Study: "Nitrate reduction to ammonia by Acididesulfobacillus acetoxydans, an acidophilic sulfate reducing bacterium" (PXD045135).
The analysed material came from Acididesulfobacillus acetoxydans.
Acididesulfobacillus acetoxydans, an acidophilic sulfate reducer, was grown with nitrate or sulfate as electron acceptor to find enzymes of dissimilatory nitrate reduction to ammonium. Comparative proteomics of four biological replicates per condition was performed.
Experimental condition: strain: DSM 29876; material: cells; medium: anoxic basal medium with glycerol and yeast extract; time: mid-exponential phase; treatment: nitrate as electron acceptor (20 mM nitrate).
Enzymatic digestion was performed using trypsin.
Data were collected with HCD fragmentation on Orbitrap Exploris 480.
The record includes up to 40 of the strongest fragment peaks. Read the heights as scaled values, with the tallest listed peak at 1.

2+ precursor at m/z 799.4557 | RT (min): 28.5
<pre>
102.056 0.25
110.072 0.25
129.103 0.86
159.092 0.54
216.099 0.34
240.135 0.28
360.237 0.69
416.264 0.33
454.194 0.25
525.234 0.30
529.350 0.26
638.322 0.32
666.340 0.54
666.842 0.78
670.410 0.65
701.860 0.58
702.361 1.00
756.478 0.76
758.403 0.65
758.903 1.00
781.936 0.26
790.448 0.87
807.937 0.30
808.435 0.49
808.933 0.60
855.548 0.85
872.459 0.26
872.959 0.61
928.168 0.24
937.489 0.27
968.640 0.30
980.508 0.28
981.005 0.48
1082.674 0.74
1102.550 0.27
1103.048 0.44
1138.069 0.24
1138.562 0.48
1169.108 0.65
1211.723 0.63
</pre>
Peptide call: EEKENLVNLIAVAR
Chance of being right: 0.99
Elemental formula: C69H120N20O23
Mass error: +8.3 ppm
Share of listed intensity explained: 28%
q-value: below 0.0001
From protein: PrkA serine protein kinase C-terminal domain (DEACI_1900, A0A8S0XBH5)
Location: 454-467
Taxon: Acididesulfobacillus acetoxydans
Neutral mass: 1596.897 Da
Peaks accounted for: 790.448: prec-18(2+) | 855.548: y_8 | 756.478: y_7 | 1082.674: y_10 | 670.410: y_12(2+) | 1211.723: y_11 | 416.264: y_4 | 968.640: y_9 | 529.350: y_5 | 102.056: a_1